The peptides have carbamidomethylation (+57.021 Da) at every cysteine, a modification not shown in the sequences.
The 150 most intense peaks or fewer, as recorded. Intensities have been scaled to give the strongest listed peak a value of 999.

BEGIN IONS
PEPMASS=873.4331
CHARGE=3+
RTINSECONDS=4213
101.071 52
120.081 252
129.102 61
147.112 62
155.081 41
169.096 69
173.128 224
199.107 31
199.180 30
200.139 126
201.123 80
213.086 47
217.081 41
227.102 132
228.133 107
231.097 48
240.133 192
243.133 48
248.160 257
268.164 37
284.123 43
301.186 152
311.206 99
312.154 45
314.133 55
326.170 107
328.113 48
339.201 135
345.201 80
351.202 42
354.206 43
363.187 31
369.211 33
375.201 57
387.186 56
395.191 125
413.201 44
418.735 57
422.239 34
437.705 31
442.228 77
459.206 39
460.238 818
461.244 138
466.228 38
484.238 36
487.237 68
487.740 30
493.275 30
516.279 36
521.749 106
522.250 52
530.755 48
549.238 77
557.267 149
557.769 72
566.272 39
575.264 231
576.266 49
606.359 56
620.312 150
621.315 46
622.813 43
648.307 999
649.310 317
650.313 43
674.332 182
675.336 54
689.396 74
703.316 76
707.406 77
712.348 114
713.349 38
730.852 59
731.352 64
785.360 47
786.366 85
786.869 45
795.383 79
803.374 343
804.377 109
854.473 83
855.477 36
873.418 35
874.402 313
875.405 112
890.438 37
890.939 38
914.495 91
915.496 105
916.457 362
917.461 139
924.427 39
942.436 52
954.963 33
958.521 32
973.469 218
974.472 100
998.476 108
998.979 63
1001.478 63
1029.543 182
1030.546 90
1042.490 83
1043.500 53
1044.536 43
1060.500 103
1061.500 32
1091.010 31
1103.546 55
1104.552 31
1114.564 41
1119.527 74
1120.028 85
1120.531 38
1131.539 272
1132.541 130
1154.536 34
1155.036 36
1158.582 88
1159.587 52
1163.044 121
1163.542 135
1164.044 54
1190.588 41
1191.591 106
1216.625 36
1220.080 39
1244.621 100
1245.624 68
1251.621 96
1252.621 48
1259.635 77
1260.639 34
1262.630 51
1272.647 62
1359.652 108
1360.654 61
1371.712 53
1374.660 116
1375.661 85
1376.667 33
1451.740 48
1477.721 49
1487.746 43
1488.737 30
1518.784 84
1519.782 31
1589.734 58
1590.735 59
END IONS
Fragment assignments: 147.112 -> y1; 248.160 -> y2; 363.187 -> y3; 460.238 -> y4; 575.264 -> y5; 674.332 -> y6; 803.374 -> y7; 916.457 -> y8; 1029.543 -> y9; 1158.582 -> y10; 1259.635 -> y11; 1374.660 -> y12; 1487.746 -> y13; 549.238 -> b4; 648.307 -> b5; 437.705 -> b7²⁺; 973.469 -> b8; 487.237 -> b8²⁺; 1060.500 -> b9; 530.755 -> b9²⁺; 1131.539 -> b10; 566.272 -> b10²⁺; 1244.621 -> b11; 622.813 -> b11²⁺; 1359.652 -> b12; 730.852 -> b13²⁺; 1589.734 -> b14; 129.102 -> y1-H2O; 442.228 -> y4-H2O; 785.360 -> y7-H2O; 1042.490 -> b9-H2O; 521.749 -> b9-H2O²⁺; 557.267 -> b10-H2O²⁺; 786.366 -> b14-H2O²⁺; 620.312 -> a5; 1103.546 -> a10; 1216.625 -> a11; 199.107 -> int. PE-CO; 213.086 -> int. DP; 217.081 -> int. DT; 227.102 -> int. PE; 231.097 -> int. TE; 243.133 -> int. EL; 312.154 -> int. VDP; 314.133 -> int. PDT; 326.170 -> int. VPE; 328.113 -> int. DPD; 387.186 -> int. EVSA; 413.201 -> int. PEVS; 459.206 -> int. LDTE; 484.238 -> int. PEVSA; 461.244 -> y4+i; 487.740 -> b8²⁺+i; 522.250 -> b9-H2O²⁺+i; 557.769 -> b10-H2O²⁺+i; 576.266 -> y5+i; 621.315 -> a5+i; 649.310 -> b5+i; 650.313 -> b5+2i; 675.336 -> y6+i; 731.352 -> b13²⁺+i; 786.869 -> b14-H2O²⁺+i; 804.377 -> y7+i; 917.461 -> y8+i; 974.472 -> b8+i; 1030.546 -> y9+i; 1043.500 -> b9-H2O+i; 1061.500 -> b9+i; 1104.552 -> a10+i; 1132.541 -> b10+i; 1159.587 -> y10+i; 1245.624 -> b11+i; 1260.639 -> y11+i; 1360.654 -> b12+i; 1375.661 -> y12+i; 1376.667 -> y12+2i; 1488.737 -> y13+i; 1590.735 -> b14+i
Shortlist: {"RDNYVPEVSALDTELIEVDPDTK": "99%"}
Elemental formula: C113H180N28O43
Calculated monoisotopic mass: 2617.2759 Da
Bond coverage: 18 of 22
Source protein: Small ribosomal subunit protein eS17 (LOC116303643, A0A6P8IRT2)
Protein positions: 81-103
Precursor neutral mass: 2617.277 Da
Order not fixed by the main ion series: R1-Y4, P6-E7

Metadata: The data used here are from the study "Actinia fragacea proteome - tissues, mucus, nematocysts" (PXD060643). The sample is from Actinia fragacea. Conditions of this sample: material: nematocysts; extract: SDT buffer protein extract, trypsin digest. Protein digestion was performed with trypsin. MS instrument: Q Exactive HF.